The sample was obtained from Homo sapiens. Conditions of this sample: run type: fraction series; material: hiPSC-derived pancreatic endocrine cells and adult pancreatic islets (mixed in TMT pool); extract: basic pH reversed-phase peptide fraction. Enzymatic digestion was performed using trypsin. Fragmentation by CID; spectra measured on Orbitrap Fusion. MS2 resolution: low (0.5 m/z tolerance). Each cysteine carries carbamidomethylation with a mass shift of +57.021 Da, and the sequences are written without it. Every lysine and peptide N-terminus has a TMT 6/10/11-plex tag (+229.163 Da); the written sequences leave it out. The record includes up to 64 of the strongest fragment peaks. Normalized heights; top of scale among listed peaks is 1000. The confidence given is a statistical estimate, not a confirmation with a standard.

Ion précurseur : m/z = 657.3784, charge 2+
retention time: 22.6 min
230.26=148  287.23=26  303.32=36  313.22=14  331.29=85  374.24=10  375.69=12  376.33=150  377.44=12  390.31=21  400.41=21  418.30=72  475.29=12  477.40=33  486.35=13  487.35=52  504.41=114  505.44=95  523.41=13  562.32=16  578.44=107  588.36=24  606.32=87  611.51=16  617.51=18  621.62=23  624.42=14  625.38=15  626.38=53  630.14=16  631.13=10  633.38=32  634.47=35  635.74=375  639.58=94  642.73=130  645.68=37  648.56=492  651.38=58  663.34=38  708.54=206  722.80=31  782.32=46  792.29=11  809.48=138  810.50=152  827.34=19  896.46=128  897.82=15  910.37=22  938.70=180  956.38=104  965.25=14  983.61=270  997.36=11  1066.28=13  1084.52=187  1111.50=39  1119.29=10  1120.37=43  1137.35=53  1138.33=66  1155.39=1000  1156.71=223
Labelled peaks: 376.33 (y1 +K); 504.41 (y2 +Q); 651.38 (y3 +F); 708.54 (y4 +G); 809.48 (y5 +T); 896.46 (y6 +S); 983.61 (y7 +S); 331.29 (b1 +T); 418.30 (b2 +S); 606.32 (b4 +ST); 663.34 (b5 +G); 810.50 (b6 +F); 938.70 (b7 +Q); 633.38 (y3-H2O); 634.47 (y3-NH3); 400.41 (b2-H2O); 588.36 (b4-H2O); 303.32 (a1); 390.31 (a2); 477.40 (a3); 578.44 (a4); 648.56 (p-H2O^2); 377.44 (y1 13C)
Proposed sequence: TSSTGFQK
Confidence: very high, 99%
Mods: only the fixed ones | Calculated monoisotopic mass: 1312.7393 Da | Error: +2.3 ppm | Share of listed intensity explained: 44% | Bonds covered: 7 of 7 | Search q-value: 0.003 | From protein: Lithostathine-1-alpha (REG1A, P05451) | Species: Homo sapiens | Termini: one end was not made by the enzyme | Residues the ladder does not order: none